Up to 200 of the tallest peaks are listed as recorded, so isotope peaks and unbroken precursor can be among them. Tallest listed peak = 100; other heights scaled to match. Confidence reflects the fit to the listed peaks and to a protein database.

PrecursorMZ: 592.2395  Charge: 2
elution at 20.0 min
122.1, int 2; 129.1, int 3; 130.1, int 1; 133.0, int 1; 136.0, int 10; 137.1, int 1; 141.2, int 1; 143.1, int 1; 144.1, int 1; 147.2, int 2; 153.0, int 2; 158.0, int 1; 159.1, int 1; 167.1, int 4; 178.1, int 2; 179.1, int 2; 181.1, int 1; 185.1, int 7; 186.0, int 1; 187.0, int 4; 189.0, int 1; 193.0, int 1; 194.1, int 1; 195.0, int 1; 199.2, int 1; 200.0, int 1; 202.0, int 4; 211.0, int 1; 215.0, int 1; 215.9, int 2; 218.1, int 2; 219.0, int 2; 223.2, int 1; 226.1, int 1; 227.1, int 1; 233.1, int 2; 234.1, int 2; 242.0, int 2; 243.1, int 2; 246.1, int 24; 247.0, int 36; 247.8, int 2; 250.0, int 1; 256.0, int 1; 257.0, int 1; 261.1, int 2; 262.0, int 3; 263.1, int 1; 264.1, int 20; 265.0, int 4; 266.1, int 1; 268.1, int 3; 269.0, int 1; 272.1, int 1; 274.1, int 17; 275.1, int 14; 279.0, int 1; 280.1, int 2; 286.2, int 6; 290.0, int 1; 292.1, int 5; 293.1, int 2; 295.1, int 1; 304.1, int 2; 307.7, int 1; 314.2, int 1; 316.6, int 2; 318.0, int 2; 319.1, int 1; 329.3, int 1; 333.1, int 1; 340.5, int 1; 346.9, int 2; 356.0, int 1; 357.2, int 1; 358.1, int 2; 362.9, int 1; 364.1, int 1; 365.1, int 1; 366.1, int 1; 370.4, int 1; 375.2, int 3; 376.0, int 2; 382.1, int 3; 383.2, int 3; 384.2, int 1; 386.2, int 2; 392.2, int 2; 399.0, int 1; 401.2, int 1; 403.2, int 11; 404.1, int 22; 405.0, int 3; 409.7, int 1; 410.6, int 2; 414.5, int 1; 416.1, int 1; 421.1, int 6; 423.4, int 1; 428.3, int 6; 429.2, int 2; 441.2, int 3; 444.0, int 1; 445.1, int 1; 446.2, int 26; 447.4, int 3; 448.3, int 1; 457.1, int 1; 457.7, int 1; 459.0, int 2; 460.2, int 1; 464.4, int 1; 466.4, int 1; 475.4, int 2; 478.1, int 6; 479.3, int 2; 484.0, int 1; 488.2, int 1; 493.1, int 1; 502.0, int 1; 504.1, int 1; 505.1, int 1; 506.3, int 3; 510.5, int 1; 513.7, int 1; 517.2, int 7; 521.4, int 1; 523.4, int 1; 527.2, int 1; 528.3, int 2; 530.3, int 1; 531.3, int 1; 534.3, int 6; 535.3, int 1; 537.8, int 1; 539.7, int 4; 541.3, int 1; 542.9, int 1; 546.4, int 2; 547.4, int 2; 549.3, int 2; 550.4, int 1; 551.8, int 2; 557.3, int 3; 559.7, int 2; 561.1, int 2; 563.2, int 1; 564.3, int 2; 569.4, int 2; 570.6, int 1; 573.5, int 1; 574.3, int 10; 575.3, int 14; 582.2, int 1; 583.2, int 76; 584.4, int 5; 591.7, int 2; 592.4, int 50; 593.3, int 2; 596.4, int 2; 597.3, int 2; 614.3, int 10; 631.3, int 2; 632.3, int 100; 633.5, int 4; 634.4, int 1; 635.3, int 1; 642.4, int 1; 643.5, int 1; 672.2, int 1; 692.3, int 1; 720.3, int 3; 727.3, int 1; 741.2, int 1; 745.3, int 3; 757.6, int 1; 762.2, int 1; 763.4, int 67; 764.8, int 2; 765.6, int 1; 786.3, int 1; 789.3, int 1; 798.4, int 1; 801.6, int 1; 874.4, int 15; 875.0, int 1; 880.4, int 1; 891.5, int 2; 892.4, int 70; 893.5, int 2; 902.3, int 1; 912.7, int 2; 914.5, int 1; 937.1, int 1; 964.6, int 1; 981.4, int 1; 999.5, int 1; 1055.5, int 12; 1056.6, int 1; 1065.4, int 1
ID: QYEMGEC(+57.02)TR(+10.01)
Confidence: confident, 99%
Other possibilities: none
Modified residues: carbamidomethylation on C7 and a heavy SILAC label on R9 | Elemental formula: C40[13C]6H72N10[15N]4O18S2 | Bond coverage: 8 of 8 | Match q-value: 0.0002 | Observed mass: 1182.464 Da | Order not shown by the fragments: none
What each peak is: 185.1 = y1 +R(+10.01), 286.2 = y2 +T, 446.2 = y3 +C(+57.02), 575.3 = y4 +E, 632.3 = y5 +G, 763.4 = y6 +M, 892.4 = y7 +E, 1055.5 = y8 +Y, 292.1 = b2 +QY, 421.1 = b3 +E, 167.1 = y1-H2O, 428.3 = y3-H2O, 557.3 = y4-H2O, 614.3 = y5-H2O, 745.3 = y6-H2O, 874.4 = y7-H2O, 274.1 = b2-H2O, 403.2 = b3-H2O, 404.1 = b3-NH3, 534.3 = b4-H2O, 720.3 = b6-H2O, 264.1 = a2, 583.2 = precursor-H2O++, 136.0 = imm. Y, 405.0 = b3-NH3 isotope, 447.4 = y3 isotope, 535.3 = b4-H2O isotope, 633.5 = y5 isotope, 893.5 = y7 isotope, 1056.6 = y8 isotope

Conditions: Origin (species): Homo sapiens. Recorded for this sample: strain: HEK293 Flp-In T-REx; material: whole cell lysate; medium: SILAC DMEM high glucose with 10% dialyzed FBS; time: 72 h after siRNA transfection; silac mix: TRABD siRNA versus non-targeting siRNA. The sample was digested using trypsin. The instrument in this experiment was Orbitrap Ascend; ions were fragmented by HCD. Fragment masses are of low resolution, good to about 0.5 m/z.